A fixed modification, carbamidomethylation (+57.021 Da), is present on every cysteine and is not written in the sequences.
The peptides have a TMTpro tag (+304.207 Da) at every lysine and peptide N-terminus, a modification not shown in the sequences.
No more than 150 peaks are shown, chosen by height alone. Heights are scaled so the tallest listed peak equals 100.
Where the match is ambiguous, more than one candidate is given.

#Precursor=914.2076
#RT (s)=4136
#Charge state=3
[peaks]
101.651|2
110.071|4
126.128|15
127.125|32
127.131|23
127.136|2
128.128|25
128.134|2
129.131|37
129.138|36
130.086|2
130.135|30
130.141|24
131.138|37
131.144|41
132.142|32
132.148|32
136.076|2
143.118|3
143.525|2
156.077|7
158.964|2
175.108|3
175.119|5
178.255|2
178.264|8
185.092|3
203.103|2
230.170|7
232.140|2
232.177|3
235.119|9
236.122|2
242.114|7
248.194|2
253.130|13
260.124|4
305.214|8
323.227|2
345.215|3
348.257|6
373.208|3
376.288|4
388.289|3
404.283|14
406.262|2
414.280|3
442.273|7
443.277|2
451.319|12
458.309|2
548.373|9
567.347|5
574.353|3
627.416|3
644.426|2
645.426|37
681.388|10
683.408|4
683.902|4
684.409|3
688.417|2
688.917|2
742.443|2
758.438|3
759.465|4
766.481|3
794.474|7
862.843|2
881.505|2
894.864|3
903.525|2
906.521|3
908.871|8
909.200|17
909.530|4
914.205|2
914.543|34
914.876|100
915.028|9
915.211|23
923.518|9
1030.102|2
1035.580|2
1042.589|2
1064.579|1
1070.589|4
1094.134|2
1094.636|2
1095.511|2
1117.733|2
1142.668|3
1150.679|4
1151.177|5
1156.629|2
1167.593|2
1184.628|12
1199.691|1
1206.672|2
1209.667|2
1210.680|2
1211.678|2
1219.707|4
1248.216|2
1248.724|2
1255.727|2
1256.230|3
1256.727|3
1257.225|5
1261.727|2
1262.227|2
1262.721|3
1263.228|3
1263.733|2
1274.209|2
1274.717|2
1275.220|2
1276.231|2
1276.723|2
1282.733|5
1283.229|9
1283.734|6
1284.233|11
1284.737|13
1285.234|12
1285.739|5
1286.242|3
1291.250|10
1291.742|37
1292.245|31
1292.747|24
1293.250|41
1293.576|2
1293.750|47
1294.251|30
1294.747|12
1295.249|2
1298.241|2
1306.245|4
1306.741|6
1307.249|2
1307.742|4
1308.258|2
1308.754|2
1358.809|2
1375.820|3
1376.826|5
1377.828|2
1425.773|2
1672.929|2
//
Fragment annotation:
mz,ion
175.119,y1 +R
232.140,y2 +G
458.309,y4 +LL
1117.733,y7 +LNK
1375.820,y9 +EE
688.417,y9²⁺
442.273,b1 +H
683.408,b3 +LQ
1358.809,y9-NH3
414.280,a1
914.205,parent³⁺
110.071,immonium H
305.214,whole tag
126.128,tag reporter
127.125,tag reporter
127.131,tag reporter
127.136,tag reporter
128.128,tag reporter
128.134,tag reporter
129.131,tag reporter
129.138,tag reporter
130.135,tag reporter
130.141,tag reporter
131.138,tag reporter
131.144,tag reporter
132.142,tag reporter
132.148,tag reporter
443.277,b1 isotope
684.409,b3 isotope
688.917,y9²⁺ isotope
Plausible peptides:
1. HLQLAIRNDEELNKLLGR [probable, 90%]
Formula: C108[13C]14H208N32[15N]4O34; Cleavages seen: 7 of 17; Order taken from the database: L2-Q3, L4-D9, L12-K14
Further peaks fit a co-eluting peptide: VYNIEFNPPK [z=2] - y1 451.319, y2 548.373, b2 567.347, y3 645.426, b3 681.388, y4 759.465, b4 794.474, b5 923.518, y6 1035.580, b6 1070.589, b7 1184.628, y9 1425.773

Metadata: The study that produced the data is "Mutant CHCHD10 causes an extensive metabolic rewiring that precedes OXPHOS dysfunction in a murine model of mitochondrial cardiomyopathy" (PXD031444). Organism: Mus musculus. Recorded for this sample: material: heart. Proteins were digested with trypsin. Peptides were fragmented with HCD and the spectra were recorded on Orbitrap Fusion Lumos.